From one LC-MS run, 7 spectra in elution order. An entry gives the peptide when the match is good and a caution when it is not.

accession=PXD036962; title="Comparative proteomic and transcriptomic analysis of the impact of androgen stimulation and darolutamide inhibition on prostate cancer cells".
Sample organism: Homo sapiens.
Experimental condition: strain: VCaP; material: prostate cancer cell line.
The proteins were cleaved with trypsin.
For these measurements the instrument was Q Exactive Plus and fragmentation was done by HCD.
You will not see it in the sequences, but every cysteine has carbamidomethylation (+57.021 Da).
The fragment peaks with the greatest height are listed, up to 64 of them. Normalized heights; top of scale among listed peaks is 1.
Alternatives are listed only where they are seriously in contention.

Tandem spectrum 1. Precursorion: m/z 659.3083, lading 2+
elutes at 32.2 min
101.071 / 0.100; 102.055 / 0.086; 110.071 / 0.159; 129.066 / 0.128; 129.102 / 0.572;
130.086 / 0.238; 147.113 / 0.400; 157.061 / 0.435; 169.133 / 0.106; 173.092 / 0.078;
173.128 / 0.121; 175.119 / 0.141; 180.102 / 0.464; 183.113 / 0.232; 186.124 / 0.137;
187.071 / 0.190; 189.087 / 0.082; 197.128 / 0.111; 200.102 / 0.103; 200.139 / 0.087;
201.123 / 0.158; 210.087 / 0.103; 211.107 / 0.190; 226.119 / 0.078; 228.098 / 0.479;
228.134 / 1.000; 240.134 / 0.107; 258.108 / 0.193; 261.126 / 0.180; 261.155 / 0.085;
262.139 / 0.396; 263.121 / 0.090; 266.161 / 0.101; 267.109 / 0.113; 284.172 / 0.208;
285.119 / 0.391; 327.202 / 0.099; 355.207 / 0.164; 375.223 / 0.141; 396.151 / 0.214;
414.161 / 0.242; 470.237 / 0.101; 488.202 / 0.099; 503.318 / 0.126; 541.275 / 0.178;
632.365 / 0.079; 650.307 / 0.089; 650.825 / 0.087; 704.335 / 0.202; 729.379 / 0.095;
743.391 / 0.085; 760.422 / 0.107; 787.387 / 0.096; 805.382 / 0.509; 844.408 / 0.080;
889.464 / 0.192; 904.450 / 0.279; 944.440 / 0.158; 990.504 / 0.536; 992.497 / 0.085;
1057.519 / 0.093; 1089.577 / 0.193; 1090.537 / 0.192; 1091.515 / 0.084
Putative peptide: [+27.9949]-QAGEVTYADAHK
P(correct): 0.90
Molecular formula: C56H84N16O21 | Error: +1.8 ppm
Explained peaks: immonium Q (101.071), immonium E (102.055), immonium H (110.071), a1 (129.066), y1-H2O (129.102), y1-NH3 (130.086), y1 (147.113), b1 (157.061), internal VT-CO (173.128), internal VT-H2O (183.113), internal GE (187.071), a2 (200.102), internal VT (201.123), b2-H2O (210.087), b2 (228.098), internal AGE (258.108), y2-H2O (266.161), b3-H2O (267.109), y2 (284.172), b3 (285.119), y3 (355.207), b4-H2O (396.151), b4 (414.161), y4 (470.237), y5 (541.275), precursor-H2O++ (650.307), y6 (704.335), y7 (805.382), y8 (904.450)

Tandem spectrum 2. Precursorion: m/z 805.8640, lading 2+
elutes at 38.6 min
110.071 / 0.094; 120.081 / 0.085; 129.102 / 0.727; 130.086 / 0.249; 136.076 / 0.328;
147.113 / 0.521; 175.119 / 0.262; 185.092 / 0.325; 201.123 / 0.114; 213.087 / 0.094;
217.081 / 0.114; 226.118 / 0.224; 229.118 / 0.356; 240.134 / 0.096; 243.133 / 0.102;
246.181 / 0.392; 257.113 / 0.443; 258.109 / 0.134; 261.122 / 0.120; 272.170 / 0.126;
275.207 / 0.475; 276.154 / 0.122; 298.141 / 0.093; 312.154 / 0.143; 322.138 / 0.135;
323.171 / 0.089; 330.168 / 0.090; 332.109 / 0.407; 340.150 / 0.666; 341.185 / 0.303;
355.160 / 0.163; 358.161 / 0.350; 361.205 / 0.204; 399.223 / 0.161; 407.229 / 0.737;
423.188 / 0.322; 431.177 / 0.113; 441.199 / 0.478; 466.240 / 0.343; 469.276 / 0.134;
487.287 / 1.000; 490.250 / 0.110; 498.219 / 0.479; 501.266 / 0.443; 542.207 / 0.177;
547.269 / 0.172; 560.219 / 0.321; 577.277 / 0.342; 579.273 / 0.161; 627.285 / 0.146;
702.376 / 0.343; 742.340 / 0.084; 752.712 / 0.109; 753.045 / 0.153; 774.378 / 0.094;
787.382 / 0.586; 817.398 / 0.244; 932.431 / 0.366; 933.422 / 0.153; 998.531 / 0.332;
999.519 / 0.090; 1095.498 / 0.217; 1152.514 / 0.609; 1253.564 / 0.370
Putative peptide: [+27.9949]-DLTTGYDDSQPDKK
P(correct): 0.90
Molecular formula: C67H103N17O29 | Error: +1.7 ppm
Explained peaks: y1-H2O (129.102), y1-NH3 (130.086), immonium Y (136.076), y1 (147.113), internal PD-CO (185.092), internal PD (213.087), internal QP (226.118), a2 (229.118), b2 (257.113), y2 (275.207), internal TGY (322.138), a3 (330.168), b3-H2O (340.150), b3 (358.161), internal TTGY (423.188), b4-H2O (441.199), y4-H2O (469.276), y4 (487.287), b5-H2O (498.219), y11++ (627.285), y6 (702.376), y7 (817.398), y8 (932.431), y9 (1095.498), y10 (1152.514), y11 (1253.564)

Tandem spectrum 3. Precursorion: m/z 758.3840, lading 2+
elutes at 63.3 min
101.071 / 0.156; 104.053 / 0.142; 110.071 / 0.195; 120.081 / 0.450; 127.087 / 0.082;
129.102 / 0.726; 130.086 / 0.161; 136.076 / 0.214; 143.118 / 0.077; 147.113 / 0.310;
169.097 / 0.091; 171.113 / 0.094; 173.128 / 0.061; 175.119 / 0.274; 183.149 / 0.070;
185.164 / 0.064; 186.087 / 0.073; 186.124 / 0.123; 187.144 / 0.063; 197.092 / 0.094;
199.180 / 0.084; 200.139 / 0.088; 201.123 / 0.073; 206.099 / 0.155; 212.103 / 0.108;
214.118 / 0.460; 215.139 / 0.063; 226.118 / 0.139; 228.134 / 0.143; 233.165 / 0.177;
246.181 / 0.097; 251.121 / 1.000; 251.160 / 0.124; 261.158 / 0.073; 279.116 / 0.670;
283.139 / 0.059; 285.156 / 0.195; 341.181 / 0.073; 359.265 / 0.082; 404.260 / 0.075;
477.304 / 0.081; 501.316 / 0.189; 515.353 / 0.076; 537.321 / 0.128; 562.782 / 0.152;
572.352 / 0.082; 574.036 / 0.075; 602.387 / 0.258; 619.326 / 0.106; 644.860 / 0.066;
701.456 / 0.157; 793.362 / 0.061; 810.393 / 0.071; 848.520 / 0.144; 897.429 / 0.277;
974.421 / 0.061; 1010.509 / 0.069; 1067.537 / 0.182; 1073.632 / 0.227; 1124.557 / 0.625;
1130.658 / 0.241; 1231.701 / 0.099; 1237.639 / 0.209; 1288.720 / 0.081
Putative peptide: MFIGGLSW[+31.9898]DTTKK
P(correct): 0.90
Molecular formula: C68H106N16O21S | Error: +6.3 ppm
Explained peaks: immonium M (104.053), immonium F (120.081), y1-H2O (129.102), y1-NH3 (130.086), internal IG-CO (143.118), y1 (147.113), internal IG (171.113), internal LS-CO (173.128), internal LS (201.123), internal IGG (228.134), internal FI-CO (233.165), a2 (251.121), internal FI (261.158), b2 (279.116), y4 (477.304), y10++ (562.782), b6 (619.326), y6 (810.393), y7 (897.429), y8 (1010.509), y9 (1067.537), y10 (1124.557), y11 (1237.639)

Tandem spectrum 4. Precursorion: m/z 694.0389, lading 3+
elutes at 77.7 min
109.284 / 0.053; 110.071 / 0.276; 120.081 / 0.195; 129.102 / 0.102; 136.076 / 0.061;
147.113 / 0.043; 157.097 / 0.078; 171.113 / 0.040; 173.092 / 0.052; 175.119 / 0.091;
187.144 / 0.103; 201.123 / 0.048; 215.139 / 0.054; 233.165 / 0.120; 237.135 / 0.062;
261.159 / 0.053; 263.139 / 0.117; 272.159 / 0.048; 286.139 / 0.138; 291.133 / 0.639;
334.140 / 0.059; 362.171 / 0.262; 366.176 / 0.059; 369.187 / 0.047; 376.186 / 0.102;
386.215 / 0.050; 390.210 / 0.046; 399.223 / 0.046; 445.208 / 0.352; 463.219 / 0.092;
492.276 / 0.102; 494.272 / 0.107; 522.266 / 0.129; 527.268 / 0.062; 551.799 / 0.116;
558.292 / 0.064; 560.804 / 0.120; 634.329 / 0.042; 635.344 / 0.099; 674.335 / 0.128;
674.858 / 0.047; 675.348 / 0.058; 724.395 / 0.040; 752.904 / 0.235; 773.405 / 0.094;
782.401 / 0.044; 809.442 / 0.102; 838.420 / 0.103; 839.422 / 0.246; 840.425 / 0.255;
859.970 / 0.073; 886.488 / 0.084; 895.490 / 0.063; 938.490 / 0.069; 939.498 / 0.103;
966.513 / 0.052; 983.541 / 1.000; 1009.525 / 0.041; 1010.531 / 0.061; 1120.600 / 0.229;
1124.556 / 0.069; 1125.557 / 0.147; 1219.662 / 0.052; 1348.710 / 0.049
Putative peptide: [+27.9949]-YVATLGVEVHPLVFHTNR
P(correct): 0.85
Molecular formula: C96H146N26O26 | Error: +2.3 ppm
Explained peaks: immonium H (110.071), immonium F (120.081), internal GV-CO (129.102), immonium Y (136.076), internal GV (157.097), internal VA (171.113), internal AT (173.092), y1 (175.119), internal TL-CO (187.144), internal TL (215.139), internal VH (237.135), a2 (263.139), internal VAT (272.159), internal GVE (286.139), b2 (291.133), b3 (362.171), internal EVH (366.176), y3 (390.210), internal LGVE (399.223), b4-H2O (445.208), b4 (463.219), y8++ (492.276), y4 (527.268), y9-H2O++ (551.799), b5-H2O (558.292), y9++ (560.804), y5 (674.335), y11++ (674.858), y12++ (724.395), y13++ (752.904), y6 (773.405), y14++ (809.442), y15++ (859.970), y7 (886.488), y16++ (895.490), y8-NH3 (966.513), y8 (983.541), y9 (1120.600), y10 (1219.662), y11 (1348.710)

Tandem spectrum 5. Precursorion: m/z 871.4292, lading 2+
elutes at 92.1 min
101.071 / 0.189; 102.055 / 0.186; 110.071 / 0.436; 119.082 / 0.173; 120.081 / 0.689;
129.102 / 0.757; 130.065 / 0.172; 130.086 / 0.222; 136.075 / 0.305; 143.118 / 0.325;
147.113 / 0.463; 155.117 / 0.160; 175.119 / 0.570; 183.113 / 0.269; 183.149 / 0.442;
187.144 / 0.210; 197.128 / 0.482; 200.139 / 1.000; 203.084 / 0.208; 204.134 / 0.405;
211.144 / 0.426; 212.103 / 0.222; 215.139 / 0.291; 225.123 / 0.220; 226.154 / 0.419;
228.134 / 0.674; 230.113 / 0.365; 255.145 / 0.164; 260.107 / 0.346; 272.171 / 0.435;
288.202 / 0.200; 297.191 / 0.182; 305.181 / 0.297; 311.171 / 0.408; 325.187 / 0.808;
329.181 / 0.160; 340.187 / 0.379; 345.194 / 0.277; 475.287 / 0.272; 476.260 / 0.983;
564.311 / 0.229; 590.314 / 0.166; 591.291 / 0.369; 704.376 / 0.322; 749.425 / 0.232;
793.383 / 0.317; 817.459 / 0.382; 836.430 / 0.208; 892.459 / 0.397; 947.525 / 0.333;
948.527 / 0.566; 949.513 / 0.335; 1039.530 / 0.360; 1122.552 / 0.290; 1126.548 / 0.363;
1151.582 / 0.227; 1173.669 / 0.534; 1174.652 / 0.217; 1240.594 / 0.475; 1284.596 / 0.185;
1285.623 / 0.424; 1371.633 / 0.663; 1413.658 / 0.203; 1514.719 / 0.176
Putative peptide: NLTQYSW[+31.9898]LLDGFPR
P(correct): 0.90
Molecular formula: C80H116N20O24 | Error: -1.9 ppm
Explained peaks: immonium Q (101.071), immonium F (120.081), immonium Y (136.075), y1 (175.119), a2 (200.139), b2 (228.134), y2-NH3 (255.145), y2 (272.171), b3-H2O (311.171), b3 (329.181), y4 (476.260), y5 (591.291), y6 (704.376), y7 (817.459), y9 (1122.552), b9 (1151.582), y10 (1285.623), y11 (1413.658), y12 (1514.719)

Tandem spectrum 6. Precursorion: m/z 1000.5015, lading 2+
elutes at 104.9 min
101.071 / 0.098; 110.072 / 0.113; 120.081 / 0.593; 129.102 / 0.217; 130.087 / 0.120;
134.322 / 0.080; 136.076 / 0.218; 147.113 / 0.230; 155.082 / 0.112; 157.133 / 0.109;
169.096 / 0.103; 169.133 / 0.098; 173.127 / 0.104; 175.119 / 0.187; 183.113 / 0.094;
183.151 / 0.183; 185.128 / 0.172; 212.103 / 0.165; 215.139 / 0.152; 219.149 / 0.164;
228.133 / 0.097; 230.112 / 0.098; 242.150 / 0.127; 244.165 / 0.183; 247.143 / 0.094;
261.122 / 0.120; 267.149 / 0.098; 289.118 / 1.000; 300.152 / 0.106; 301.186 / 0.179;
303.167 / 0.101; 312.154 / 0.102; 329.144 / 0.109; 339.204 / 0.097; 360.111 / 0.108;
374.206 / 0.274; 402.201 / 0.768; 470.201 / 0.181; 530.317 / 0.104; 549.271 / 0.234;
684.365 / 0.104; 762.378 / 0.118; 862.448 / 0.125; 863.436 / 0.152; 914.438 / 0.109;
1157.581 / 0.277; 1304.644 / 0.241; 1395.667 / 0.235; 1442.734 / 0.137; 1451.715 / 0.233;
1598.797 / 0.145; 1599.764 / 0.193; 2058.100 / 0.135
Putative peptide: [+27.9949]-YPIFFFGTHETAFLGPK
P(correct): 0.85
Molecular formula: C100H134N20O24 | Error: +0.2 ppm
Explained peaks: immonium H (110.072), immonium F (120.081), y1-H2O (129.102), y1-NH3 (130.087), immonium Y (136.076), y1 (147.113), internal GP (155.082), y2 (244.165), a2 (261.122), b2 (289.118), y3 (301.186), a3 (374.206), b3 (402.201), b4 (549.271), y11 (1157.581), y13 (1451.715), y14 (1598.797)

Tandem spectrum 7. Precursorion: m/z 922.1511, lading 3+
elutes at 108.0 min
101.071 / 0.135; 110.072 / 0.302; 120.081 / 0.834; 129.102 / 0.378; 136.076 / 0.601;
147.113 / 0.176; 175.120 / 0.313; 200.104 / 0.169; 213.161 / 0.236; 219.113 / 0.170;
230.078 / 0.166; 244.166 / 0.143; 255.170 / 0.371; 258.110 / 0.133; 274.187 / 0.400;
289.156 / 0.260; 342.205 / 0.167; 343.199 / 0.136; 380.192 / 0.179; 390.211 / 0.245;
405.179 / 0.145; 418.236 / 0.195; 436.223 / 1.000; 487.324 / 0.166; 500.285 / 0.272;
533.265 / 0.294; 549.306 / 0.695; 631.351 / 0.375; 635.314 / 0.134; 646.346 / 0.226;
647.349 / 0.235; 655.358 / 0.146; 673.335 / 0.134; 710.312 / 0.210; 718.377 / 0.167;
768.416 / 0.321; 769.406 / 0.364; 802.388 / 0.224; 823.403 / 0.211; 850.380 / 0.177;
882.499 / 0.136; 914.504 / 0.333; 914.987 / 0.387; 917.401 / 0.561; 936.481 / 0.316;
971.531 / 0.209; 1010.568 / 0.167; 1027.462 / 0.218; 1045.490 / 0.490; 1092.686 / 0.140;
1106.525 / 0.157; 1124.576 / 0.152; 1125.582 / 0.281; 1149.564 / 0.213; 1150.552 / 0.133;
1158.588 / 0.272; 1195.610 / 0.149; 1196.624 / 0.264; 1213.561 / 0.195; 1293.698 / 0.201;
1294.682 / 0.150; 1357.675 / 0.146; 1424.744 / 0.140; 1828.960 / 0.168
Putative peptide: DNTIEHLLPLFLAQLK[+14.0157]DECPEVR
P(correct): 0.15
Could also be: DNTIEHLLPLFLAQLKD[+14.0157]ECPEVR [0.15]; DNTIEHLLPLFLAQLKDE[+14.0157]CPEVR [0.05]
Localization is not certain.
Explained peaks, taking the likeliest candidate: immonium Q (101.071), immonium H (110.072), immonium F (120.081), y1 (175.120), b2 (230.078), y2 (274.187), internal IEH (380.192), y4 (500.285), y10-H2O++ (635.314), b11++ (647.349), b6 (710.312), b7 (823.403), y15++ (914.987), b8 (936.481), y16++ (971.531), b19-NH3++ (1124.576), b11 (1293.698), y15 (1828.960)